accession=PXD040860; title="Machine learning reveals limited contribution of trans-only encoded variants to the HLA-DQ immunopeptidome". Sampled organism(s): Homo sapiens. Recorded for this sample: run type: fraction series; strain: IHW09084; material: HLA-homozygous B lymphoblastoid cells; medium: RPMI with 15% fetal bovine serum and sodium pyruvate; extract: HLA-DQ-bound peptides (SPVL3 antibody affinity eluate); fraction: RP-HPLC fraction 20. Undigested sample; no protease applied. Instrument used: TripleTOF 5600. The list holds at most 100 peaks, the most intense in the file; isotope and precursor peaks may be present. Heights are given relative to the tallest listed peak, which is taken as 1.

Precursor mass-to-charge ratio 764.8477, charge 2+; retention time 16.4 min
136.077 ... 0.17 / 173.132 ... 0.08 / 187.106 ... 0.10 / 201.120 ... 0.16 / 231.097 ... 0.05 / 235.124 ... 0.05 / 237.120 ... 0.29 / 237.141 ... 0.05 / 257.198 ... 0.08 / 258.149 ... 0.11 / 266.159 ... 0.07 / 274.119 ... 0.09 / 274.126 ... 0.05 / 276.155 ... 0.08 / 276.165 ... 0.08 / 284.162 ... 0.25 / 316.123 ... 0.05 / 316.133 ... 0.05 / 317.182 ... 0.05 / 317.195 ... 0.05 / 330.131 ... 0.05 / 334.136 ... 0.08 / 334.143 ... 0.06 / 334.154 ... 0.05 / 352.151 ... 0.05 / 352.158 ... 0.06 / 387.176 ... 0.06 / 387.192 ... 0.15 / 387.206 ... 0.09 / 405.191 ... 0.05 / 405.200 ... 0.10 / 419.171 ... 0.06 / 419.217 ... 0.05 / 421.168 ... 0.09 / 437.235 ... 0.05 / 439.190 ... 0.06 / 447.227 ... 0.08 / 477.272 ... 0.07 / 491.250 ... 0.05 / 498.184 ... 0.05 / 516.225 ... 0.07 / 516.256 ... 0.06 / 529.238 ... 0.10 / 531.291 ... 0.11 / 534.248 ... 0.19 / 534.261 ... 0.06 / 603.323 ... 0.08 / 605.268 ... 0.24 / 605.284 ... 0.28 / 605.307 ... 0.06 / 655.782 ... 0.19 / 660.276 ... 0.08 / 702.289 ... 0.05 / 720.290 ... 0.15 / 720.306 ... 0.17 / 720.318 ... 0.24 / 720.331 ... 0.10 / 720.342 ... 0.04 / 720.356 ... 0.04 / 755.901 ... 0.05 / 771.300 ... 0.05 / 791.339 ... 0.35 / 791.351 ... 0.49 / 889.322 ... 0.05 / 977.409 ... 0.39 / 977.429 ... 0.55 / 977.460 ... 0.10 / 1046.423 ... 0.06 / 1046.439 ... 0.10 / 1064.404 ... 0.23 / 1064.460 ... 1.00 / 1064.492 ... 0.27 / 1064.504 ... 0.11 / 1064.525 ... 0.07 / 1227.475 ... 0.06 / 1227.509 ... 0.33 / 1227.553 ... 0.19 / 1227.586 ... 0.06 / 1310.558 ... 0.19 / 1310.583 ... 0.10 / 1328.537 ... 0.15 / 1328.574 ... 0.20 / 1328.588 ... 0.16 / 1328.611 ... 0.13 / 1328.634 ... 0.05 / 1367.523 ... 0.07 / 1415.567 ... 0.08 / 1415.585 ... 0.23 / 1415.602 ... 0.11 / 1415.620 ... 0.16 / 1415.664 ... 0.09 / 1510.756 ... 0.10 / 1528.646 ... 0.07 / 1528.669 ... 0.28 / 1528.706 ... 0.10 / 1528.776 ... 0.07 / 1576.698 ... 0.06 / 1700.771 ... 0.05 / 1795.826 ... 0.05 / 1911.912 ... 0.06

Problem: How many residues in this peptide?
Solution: Length: 13 residues.

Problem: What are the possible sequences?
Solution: ISTYSWADAEEEK, probability 99%

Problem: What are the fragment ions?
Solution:
y_9: 1064.460
y_8: 977.429
y_7: 791.339
y_10: 1227.509
y_5: 605.284
b_3-H2O: 284.162
y_10-H2O^2: 605.268
y_11: 1328.574
y_11-H2O: 1310.558
y_4: 534.248
y_11-H2O^2: 655.782
y_6: 720.306
immonium Y: 136.077
b_2: 201.120
y_3-H2O: 387.192
y_2-H2O: 258.149
y_12: 1415.602
y_3: 405.200
y_9-H2O: 1046.439
b_6-H2O: 720.331
SW internal: 274.119
b_4-H2O: 447.227
a_2: 173.132
y_2: 276.155
y_4-H2O: 516.225
y_7-H2O^2: 387.176
b_5-H2O: 534.261
AEE internal: 330.131
y_6-H2O: 702.289
y_6-NH3^2: 352.151